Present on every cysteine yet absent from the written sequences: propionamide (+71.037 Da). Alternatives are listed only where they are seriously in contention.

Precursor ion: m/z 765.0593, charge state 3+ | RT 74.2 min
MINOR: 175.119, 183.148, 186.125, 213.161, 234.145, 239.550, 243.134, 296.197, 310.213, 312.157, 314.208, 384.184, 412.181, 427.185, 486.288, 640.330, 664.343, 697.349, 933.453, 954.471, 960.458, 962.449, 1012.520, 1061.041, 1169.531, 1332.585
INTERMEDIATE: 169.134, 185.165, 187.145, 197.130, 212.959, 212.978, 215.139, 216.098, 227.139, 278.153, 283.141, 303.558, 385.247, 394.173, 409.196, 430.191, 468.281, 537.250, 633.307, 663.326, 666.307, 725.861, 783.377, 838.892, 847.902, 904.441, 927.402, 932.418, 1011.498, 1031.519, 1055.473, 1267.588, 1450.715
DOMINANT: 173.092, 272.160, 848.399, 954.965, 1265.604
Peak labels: y2 (278.153), y3 (409.196), y4 (537.250), y5 (666.307), y7 (927.402), y8 (1055.473), y10 (1265.604), y10++ (633.307), y11++ (697.349), y12 (1450.715), y12++ (725.861), y13++ (783.377), y14++ (847.902), y15++ (904.441), y16++ (954.965), y17++ (1011.498), y18++ (1061.041), b2 (173.092), b3 (272.160), b4 (385.247), b5 (486.288), y14-H2O++ (838.892), b5-H2O (468.281), int VI-CO (185.165), int GK (186.125), int IT-CO (187.145), int IT-H2O (197.130), int VI (213.161), int IT (215.139), int IE (243.134), int VIT-H2O (296.197), int VIT (314.208), int EN(deam)GK (430.191), y14++ M+1 (848.399)
Putative IDs:
1) TAVITIEN(deam)GKPIQFNEQMMK	very strong
Mods: deamidation on N8
Monoisotopic mass: 2292.1494 Da
Precursor mass error: +2.9 ppm
Backbone bonds with an ion: 15 of 19
From protein: Kynurenine/alpha-aminoadipate aminotransferase, mitochondrial (AADAT, Q5E9N4)
Protein's organism: Bos taurus

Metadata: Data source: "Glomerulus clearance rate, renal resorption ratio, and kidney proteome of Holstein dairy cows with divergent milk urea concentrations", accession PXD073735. Origin (species): Bos taurus. Recorded for this sample: strain: German Holstein; material: kidney cortex and medulla; medium: total mixed ration, 15% crude protein. enzyme=trypsin. The instrument was Q Exactive HF.